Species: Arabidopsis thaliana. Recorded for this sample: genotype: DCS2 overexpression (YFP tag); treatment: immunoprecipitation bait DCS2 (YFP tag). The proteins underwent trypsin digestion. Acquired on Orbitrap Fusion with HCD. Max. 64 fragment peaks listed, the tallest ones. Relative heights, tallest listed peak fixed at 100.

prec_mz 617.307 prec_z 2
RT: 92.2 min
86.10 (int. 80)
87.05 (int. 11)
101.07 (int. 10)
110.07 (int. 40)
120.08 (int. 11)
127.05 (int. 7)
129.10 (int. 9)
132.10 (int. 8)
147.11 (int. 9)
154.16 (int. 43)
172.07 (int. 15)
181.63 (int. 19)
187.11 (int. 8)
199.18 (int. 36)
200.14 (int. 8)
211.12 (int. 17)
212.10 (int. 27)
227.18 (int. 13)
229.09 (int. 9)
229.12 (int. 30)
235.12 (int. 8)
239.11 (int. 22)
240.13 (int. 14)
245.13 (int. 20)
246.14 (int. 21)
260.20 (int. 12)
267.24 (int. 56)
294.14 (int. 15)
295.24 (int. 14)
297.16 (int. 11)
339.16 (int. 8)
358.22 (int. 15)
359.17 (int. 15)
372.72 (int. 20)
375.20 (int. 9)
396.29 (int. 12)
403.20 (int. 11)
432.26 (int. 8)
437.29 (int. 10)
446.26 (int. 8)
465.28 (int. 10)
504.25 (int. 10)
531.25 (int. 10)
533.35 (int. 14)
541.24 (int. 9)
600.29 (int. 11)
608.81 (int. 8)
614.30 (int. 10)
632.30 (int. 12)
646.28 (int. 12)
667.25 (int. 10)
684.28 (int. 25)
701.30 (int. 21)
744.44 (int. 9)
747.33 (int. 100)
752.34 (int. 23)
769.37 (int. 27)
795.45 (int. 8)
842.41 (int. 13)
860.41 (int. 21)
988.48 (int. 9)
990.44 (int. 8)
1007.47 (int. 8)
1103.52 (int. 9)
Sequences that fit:
  TPGFTGADLQNL [0.99]
PTMs: none; Bonds covered: 7 of 11; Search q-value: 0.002; Measured neutral mass: 1232.599 Da
Identified fragments: 132.10 is y1 +L, 246.14 is y2 +N, 403.20 is b4, 504.25 is b5 +T, 632.30 is b7 +GA, 747.33 is b8 +D, 860.41 is b9 +L, 988.48 is b10 +Q, 229.12 is y2-NH3, 614.30 is b7-H2O, 842.41 is b9-H2O, 375.20 is a4, 86.10 is imm L/I, 87.05 is imm N, 101.07 is imm Q, 120.08 is imm F